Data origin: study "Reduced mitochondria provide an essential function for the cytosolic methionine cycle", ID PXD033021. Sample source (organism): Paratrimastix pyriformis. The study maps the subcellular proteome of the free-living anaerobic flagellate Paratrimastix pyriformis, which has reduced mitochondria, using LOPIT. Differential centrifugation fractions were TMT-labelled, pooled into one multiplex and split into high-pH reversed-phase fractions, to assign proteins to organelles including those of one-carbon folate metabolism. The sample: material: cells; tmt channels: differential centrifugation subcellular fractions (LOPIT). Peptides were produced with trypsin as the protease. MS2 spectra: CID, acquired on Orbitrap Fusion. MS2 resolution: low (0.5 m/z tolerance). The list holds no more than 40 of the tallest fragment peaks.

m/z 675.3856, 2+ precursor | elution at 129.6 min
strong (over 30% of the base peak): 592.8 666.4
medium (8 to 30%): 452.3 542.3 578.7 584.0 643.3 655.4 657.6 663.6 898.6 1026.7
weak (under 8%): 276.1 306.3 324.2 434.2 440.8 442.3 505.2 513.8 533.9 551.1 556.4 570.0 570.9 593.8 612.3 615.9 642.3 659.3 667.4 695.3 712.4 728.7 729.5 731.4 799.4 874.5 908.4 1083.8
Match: [+229.1629]-LVNVGSVQGTF, probability 0.99
Error: +1.0 ppm
Intensity explained: 52%
Bonds covered: 8 of 10
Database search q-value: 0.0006
Organism: Paratrimastix pyriformis
Observed mass: 1348.757 Da
Residues the ladder does not order: L1-V2, T10-F11
What each peak is:
mz,ion
666.4,prec-18^2
898.6,b7
1026.7,b8
452.3,y4
655.4,b4
799.4,b6
908.4,y9
551.1,y5
442.3,b2
556.4,b3
1083.8,b9
324.2,y3
306.3,y3-18
434.2,y4-18
712.4,b5